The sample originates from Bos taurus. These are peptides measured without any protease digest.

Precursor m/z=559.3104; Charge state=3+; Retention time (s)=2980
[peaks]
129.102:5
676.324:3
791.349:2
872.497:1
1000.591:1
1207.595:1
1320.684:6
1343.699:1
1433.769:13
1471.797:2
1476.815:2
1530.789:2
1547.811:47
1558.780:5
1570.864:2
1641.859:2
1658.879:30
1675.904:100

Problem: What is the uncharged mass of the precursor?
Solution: A neutral mass of 1674.909 Da follows from (m/z − 1.00728) × 3.

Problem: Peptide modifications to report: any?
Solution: No, there is none to report.

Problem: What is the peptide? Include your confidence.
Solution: KNILRFLDAERDVS, probability 99%

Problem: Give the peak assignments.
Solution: 676.324 y6, 791.349 y7, 1207.595 y10, 1320.684 y11, 1433.769 y12, 1547.811 y13, 1000.591 b8, 1471.797 b12, 1570.864 b13, 1530.789 y13-NH3, 1675.904 parent

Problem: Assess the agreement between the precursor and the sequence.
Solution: Calculation gives m/z 559.3090, hence an error of +2.4 ppm.